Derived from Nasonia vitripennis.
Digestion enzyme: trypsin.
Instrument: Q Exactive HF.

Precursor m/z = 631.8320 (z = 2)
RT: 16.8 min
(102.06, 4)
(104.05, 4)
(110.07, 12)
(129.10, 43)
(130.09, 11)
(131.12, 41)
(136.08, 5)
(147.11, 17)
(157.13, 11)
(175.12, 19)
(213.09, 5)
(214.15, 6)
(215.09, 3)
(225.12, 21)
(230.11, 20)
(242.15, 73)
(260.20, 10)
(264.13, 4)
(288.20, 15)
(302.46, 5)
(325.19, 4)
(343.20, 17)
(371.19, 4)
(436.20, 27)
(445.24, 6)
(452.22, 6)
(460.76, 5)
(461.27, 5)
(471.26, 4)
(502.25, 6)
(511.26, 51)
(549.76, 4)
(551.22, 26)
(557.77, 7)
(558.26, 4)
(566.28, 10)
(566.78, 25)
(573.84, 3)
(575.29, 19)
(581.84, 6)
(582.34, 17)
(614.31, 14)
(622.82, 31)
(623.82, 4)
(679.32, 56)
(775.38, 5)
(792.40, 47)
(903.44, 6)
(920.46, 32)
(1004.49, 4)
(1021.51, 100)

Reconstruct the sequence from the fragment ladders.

The precursor has m/z 631.8320 and charge 2+, which gives a neutral mass of 1261.649 Da.

y series, C-terminal residue first, counted from water plus a proton (19.018):
y1 175.12: +156.10 = R
y3 436.20: +261.08 = a mass that would fit C(+57.02) + T, or M(+15.99) + N
y4 551.22: +115.02 = D
y5 679.32: +128.10 = K
y6 792.40: +113.08 = L/I
y7 920.46: +128.06 = Q
y8 1021.51: +101.05 = T
From: last y ion; to: whole peptide (MH+); difference: 241.15 = a mass that would fit L/I + Q

b-ion series, N-terminus onward, starting at 1.007 (a proton):
b2 242.15: +241.14 = a mass that would fit L/I + Q
b3 343.20: +101.05 = T
b4 471.26: +128.06 = Q

Sequence with mass gaps: [gap 241.14]TQLKD[gap 261.08]R. L stands for leucine or isoleucine, which have the same mass.

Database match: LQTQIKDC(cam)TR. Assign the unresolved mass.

LQ accounts for the 241.14 gap (calc. 241.143).
C(cam)T accounts for the 261.08 gap (calc. 261.078).
Calculated mass 1261.645 Da; observed 1261.649 Da.

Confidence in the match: 0.99
Ions assigned:
y1: 175.12
a2: 214.15
b2-NH3: 225.12
internal QT: 230.11
b2: 242.15
b3-H2O: 325.19
b3: 343.20
y3: 436.20
y7-NH3^2: 452.22
b4: 471.26
y8-H2O^2: 502.25
y8^2: 511.26
y4: 551.22
y9-H2O^2: 566.28
y9-NH3^2: 566.78
y9^2: 575.29
prec-H2O^2: 622.82
y5: 679.32
y6-NH3: 775.38
y6: 792.40
y7-NH3: 903.44
y7: 920.46
y8-NH3: 1004.49
y8: 1021.51